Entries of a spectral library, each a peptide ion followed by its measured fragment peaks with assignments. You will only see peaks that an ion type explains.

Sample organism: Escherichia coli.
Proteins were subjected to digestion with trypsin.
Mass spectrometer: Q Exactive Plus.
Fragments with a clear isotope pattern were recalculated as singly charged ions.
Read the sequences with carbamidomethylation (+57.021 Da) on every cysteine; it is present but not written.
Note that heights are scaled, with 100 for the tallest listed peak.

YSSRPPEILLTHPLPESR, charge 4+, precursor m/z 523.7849
```
• 110.072 → 29 imm(H);
• 136.076 → 83 imm(Y);
• 175.119 → 5 y1;
• 223.107 → 11 a2;
• 251.103 → 3 b2;
• 262.151 → 11 y2;
• 418.223 → 8 y7(2+);
• 488.247 → 16 y4;
• 581.835 → 3 y10(2+);
• 583.319 → 6 y5-H2O;
• 601.327 → 3 y5;
• 698.384 → 54 y6;
• 817.385 → 3 b7;
• 835.435 → 4 y7;
• 1386.759 → 40 y12-H2O;
• 1842.025 → 39 y16;
• 1911.039 → 8 y17-H2O;
• 1929.054 → 100 y17
```
Estimated confidence: 99%

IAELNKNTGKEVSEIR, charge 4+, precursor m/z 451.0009
```
• 102.056 → 9 imm(E);
• 157.133 → 22 a2;
• 175.119 → 42 y1;
• 288.203 → 32 y2;
• 417.244 → 5 y3;
• 504.276 → 10 y4;
• 539.622 → 5 y14(3+);
• 603.341 → 11 y5;
• 732.386 → 14 y6;
• 744.404 → 6 y13(2+);
• 1374.735 → 16 y12;
• 1598.850 → 29 y14-H2O;
• 1687.894 → 100 y15
```
Estimated confidence: 99%

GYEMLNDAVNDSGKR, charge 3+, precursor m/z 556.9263
```
• 102.055 → 3 imm(E);
• 104.053 → 2 imm(M);
• 136.076 → 45 imm(Y);
• 175.119 → 5 y1;
• 193.097 → 100 a2;
• 217.138 → 6 int. ML-CO;
• 221.092 → 30 b2;
• 228.134 → 3 int. LN;
• 233.095 → 6 int. EM-CO;
• 245.132 → 2 int. ML;
• 261.090 → 6 int. EM;
• 301.115 → 5 int. NDA;
• 350.135 → 4 b3;
• 360.234 → 2 y3;
• 447.266 → 12 y4;
• 481.238 → 9 y9(2+);
• 529.748 → 2 y10-NH3(2+);
• 550.926 → 3 p-H2O(3+);
• 562.295 → 2 y5;
• 676.339 → 33 y6;
• 715.841 → 7 y13-H2O(2+);
• 716.333 → 5 y13-NH3(2+);
• 775.399 → 13 y7;
• 846.437 → 12 y8;
• 961.468 → 10 y9;
• 1075.516 → 29 y10;
• 1188.597 → 43 y11;
• 1319.635 → 30 y12;
• 1448.671 → 29 y13
```
Estimated confidence: 99%

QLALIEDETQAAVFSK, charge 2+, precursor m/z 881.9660
```
• 101.072 → 5 a1;
• 120.081 → 4 imm(F);
• 129.103 → 39 y1-H2O;
• 185.128 → 12 int. LA;
• 214.155 → 32 a2;
• 234.145 → 11 y2;
• 242.149 → 67 b2;
• 295.176 → 8 b3-H2O;
• 298.211 → 7 int. LAL;
• 313.187 → 92 b3;
• 381.213 → 39 y3;
• 408.261 → 12 b4-H2O;
• 409.245 → 43 b4-NH3;
• 426.272 → 46 b4;
• 480.280 → 12 y4;
• 522.333 → 9 b5-NH3;
• 551.321 → 18 y5;
• 622.356 → 18 y6;
• 851.460 → 12 y8;
• 980.512 → 10 y9;
• 1095.526 → 44 y10;
• 1206.557 → 7 y11-H2O;
• 1224.571 → 100 y11;
• 1337.659 → 70 y12;
• 1450.727 → 38 y13;
• 1521.763 → 50 y14
```
Estimated confidence: 99%

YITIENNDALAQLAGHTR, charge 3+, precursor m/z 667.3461
```
• 110.072 → 3 imm(H);
• 136.076 → 74 imm(Y);
• 175.119 → 8 y1;
• 187.144 → 28 int. IT-CO;
• 215.139 → 9 int. IT;
• 249.159 → 100 a2;
• 276.166 → 3 y2;
• 277.154 → 33 b2;
• 344.182 → 3 int. TIE;
• 360.192 → 10 b3-H2O;
• 378.201 → 10 b3;
• 413.224 → 4 y3;
• 470.246 → 24 y4;
• 541.281 → 23 y5;
• 633.829 → 3 y12(2+);
• 654.367 → 15 y6;
• 690.849 → 10 y13(2+);
• 746.365 → 7 y14-H2O(2+);
• 765.398 → 6 y7-NH3;
• 782.426 → 24 y7;
• 853.464 → 37 y8;
• 853.924 → 14 b16-H2O(2+);
• 966.550 → 14 y9;
• 1037.583 → 7 y10;
• 1152.610 → 3 y11;
• 1492.711 → 10 y14-NH3;
• 1509.736 → 42 y14;
• 1622.817 → 19 y15;
• 1723.869 → 82 y16
```
Estimated confidence: 99%